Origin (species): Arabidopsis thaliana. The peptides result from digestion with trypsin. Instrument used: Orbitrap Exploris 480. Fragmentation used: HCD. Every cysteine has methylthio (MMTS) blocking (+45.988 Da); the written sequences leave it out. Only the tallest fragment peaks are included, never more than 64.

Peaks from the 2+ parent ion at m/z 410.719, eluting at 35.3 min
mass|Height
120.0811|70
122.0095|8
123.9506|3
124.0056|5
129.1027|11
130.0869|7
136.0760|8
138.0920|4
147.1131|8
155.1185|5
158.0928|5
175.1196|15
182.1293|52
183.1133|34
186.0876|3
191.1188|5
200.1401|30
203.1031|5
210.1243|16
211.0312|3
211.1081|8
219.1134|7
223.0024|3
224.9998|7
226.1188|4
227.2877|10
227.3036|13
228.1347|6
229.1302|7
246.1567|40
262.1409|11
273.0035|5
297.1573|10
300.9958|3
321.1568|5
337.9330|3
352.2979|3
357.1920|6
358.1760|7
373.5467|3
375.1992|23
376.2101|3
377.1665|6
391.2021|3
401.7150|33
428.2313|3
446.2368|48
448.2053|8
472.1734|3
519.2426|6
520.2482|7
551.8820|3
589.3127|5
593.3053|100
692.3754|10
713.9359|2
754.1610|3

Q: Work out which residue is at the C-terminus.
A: Arginine, i.e. R.

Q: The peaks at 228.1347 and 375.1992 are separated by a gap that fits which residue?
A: It works out to 147.0645, which fits phenylalanine (F) (residue mass 147.0684).

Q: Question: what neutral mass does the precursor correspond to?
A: It is 819.423 Da, since (m/z − 1.00728) × 2 gives that value.

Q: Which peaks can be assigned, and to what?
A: {"y1 +R": 175.1196, "y2 +A": 246.1567, "y5 +FAE": 593.3053, "y5 2+": 297.1573, "y6 +V": 692.3754, "b2 +QV": 228.1347, "b3 +F": 375.1992, "b4 +A": 446.2368, "y1-NH3": 158.0928, "y2-NH3": 229.1302, "b2-H2O": 210.1243, "b2-NH3": 211.1081, "b3-H2O": 357.1920, "b3-NH3": 358.1760, "b4-H2O": 428.2313, "a2": 200.1401, "precursor-H2O 2+": 401.7150, "int(FA-CO)": 191.1188, "int(FA)": 219.1134, "Imm-F": 120.0811}

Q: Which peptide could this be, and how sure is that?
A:
1) QVFAEAR (confident, 99%)

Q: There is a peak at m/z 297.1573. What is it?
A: m/z 297.1573 corresponds to y5 2+, i.e. the last 5 residues (FAEAR), charge 2+.

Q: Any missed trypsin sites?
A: Zero.

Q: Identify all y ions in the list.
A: y1, y2, y5 and y6.